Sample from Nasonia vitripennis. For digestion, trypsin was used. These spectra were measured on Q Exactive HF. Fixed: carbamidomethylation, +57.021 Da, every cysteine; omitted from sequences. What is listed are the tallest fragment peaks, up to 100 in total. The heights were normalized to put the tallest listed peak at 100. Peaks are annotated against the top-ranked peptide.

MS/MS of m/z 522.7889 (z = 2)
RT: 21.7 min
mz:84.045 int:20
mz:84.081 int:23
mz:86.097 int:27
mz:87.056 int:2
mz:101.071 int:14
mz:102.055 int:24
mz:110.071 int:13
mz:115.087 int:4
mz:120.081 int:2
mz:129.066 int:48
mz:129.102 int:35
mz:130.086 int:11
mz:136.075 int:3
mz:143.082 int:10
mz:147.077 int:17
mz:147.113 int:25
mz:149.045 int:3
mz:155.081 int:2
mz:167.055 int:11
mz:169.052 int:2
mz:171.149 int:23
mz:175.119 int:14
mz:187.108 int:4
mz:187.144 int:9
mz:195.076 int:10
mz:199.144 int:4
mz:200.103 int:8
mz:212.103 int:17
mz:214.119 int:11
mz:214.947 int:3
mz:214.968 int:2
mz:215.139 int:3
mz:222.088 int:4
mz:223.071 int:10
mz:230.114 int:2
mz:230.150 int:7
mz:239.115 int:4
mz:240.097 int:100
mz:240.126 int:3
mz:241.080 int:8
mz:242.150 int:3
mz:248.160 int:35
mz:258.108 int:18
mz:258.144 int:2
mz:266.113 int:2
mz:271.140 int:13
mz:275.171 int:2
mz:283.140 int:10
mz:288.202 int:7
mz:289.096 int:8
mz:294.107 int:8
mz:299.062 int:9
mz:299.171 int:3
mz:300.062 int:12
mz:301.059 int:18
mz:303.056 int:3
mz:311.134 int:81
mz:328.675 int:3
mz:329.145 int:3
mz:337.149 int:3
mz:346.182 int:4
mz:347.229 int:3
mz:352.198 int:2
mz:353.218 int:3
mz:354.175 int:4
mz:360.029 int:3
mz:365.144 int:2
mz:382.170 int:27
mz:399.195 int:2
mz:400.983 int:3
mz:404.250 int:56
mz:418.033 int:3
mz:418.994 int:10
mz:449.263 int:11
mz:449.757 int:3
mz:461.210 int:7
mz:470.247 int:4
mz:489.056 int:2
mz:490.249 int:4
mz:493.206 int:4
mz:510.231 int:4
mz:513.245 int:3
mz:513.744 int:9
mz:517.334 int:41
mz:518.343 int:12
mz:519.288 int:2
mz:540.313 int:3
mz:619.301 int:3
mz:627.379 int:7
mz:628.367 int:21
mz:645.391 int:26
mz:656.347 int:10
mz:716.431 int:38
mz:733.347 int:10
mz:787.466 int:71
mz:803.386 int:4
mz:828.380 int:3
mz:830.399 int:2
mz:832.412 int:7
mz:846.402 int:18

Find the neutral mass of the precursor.
1043.563 Da [(m/z − 1.00728) × 2].

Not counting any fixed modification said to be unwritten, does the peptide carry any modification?
No modification to report.

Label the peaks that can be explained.
147.113 (y1), 248.160 (y2), 347.229 (y3), 404.250 (y4), 517.334 (y5), 645.391 (y6), 716.431 (y7), 787.466 (y8), 258.108 (b2), 329.145 (b3), 129.102 (y1-H2O), 130.086 (y1-NH3), 230.150 (y2-H2O), 627.379 (y6-H2O), 628.367 (y6-NH3), 449.263 (y9-H2O 2+), 449.757 (y9-NH3 2+), 240.097 (b2-H2O), 241.080 (b2-NH3), 311.134 (b3-H2O), 382.170 (b4-H2O), 510.231 (b5-H2O), 102.055 (a1), 230.114 (a2), 115.087 (internal AA-CO), 143.082 (internal AA), 200.103 (internal QA), 242.150 (internal QI), 258.144 (internal GVT), 271.140 (internal QAA), 299.171 (internal QIG), 84.045 (imm E-H2O), 84.081 (imm K-NH3), 86.097 (imm L/I), 101.071 (imm Q)

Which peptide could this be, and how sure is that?
EQAAQIGVTK (confidence 99%)

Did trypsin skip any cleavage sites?
None.

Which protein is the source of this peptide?
D-3-phosphoglycerate dehydrogenase (100116297, A0A7M7G255), residues 180 to 189.

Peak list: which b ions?
b2 and b3.

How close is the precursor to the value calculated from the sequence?
The expected m/z is 522.7878, making the error +2.0 ppm.